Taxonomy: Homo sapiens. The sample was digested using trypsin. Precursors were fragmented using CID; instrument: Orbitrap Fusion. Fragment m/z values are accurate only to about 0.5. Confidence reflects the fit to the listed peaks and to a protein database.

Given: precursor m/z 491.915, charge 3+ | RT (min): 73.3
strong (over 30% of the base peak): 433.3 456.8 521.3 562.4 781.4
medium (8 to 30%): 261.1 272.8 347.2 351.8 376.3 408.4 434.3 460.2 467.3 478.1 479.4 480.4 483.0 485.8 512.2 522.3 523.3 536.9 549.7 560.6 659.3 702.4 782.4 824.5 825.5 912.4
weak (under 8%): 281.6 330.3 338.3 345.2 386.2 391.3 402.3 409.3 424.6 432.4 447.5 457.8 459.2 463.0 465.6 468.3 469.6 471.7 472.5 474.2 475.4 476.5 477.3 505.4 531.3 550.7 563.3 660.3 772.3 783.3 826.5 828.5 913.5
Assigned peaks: 376.3 [y1 +K[+229.1629]], 433.3 [y2 +G], 562.4 [y3 +E], 347.2 [y4^2 +M], 345.2 [b1 +[+229.1629]-D], 781.4 [b5], 391.3 [b5^2], 912.4 [b6 +M], 456.8 [b6^2], 521.3 [b7^2 +E], 549.7 [b8^2 +G], 512.2 [b7-H2O^2], 480.4 [a2], 434.3 [y2 13C], 563.3 [y3 13C], 782.4 [b5 13C], 913.5 [b6 13C]
Best candidate: [+229.1629]-DYSGEMEGK[+229.1629] - 99%
Modifications: a TMT 6/10/11-plex tag on the N-terminus and a TMT 6/10/11-plex tag on K9
Molecular formula: C57[13C]8H102N12[15N]2O22S
Calculated mass: 1472.7223 Da
Backbone bonds with an ion: 5 of 8
From protein: Dyslexia-associated protein KIAA0319-like protein (KIAA0319L, Q8IZA0)
Protein's organism: Homo sapiens
Neutral mass: 1472.723 Da